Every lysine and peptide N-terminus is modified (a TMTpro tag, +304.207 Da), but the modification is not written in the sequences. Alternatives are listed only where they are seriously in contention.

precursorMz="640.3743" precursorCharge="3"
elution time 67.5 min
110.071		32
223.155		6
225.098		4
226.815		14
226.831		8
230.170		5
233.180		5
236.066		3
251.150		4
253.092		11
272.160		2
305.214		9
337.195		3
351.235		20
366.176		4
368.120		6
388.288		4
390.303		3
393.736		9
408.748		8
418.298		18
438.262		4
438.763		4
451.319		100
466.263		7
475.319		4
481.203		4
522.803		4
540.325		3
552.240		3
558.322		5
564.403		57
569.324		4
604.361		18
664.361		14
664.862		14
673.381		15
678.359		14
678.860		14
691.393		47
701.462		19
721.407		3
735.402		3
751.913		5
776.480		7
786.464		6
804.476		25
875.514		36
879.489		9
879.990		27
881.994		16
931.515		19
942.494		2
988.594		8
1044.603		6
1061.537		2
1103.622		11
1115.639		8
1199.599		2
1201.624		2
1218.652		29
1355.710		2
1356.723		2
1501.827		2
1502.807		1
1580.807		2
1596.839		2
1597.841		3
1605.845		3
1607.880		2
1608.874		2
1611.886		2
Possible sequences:
1) LGESIAIDDHIK 99%
PTMs: only the fixed ones; Mass error: -0.5 ppm; Share of listed intensity explained: 76%; Cleavages seen: 11 of 11; From protein: Translational regulator CsrA (csrA, A0A1Z3NBQ1); Protein's organism: Bdellovibrio bacteriovorus; Order not shown by the fragments: none
Peak labels: imm. H (110.071); internal-HI-CO (223.155); internal-DH-CO (225.098); internal-HI (251.150); internal-DH (253.092); internal-SIA (272.160); whole tag (305.214); y3(2+) (351.235); internal-DHI (366.176); internal-DDH (368.120); a1 (390.303); y4(2+) (408.748); b1 (418.298); y1 (451.319); y5(2+) (466.263); b2 (475.319); internal-IDDH (481.203); y6(2+) (522.803); y7(2+) (558.322); y2 (564.403); b3 (604.361); b4-H2O (673.381); b10(2+) (678.359); b10(2+) iso1 (678.860); b4 (691.393); y3 (701.462); a5 (776.480); b5-H2O (786.464); b5 (804.476); b6 (875.514); y5 (931.515); b7 (988.594); y6 (1044.603); b8 (1103.622); y7 (1115.639); b9 (1218.652); b10 (1355.710); b10 iso1 (1356.723); y11 (1501.827)

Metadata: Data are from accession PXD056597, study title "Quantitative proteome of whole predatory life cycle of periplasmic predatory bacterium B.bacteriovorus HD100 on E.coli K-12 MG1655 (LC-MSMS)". Organism of origin: Bdellovibrio bacteriovorus HD100. Experimental condition: strain: HD100 and K-12 MG1655; material: cell pellet; genotype: wild type; medium: Ca/HEPES buffer. Digest: trypsin. The instrument in this experiment was Orbitrap Fusion Lumos.